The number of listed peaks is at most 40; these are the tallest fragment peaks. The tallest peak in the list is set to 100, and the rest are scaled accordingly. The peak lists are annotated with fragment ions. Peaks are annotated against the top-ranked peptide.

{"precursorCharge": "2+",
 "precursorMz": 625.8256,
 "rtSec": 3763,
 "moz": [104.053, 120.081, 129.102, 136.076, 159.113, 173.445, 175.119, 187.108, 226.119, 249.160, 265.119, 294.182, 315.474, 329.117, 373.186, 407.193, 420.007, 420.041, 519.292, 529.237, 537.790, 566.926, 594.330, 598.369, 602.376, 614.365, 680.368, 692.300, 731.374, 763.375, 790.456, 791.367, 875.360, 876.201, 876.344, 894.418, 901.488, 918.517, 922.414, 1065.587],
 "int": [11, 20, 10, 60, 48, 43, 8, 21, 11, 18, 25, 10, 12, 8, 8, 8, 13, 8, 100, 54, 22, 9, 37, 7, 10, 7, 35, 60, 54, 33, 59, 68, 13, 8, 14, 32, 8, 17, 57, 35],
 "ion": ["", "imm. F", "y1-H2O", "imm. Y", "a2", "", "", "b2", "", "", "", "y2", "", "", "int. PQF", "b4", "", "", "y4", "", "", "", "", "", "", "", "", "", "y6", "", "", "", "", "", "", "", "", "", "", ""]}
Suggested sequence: SVYGIPDPQFK
Confidence: firm
Monoisotopic mass: 1249.6343 Da | Mass error: +1.9 ppm | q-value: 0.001 | Species: Homo sapiens | Order not fixed by the main ion series: S1-V2, Y3-G4, P6-D7, P8-Q9, F10-K11

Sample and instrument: The sample was prepared from Homo sapiens. These are peptides measured without any protease digest. Spectrometer: Orbitrap Fusion.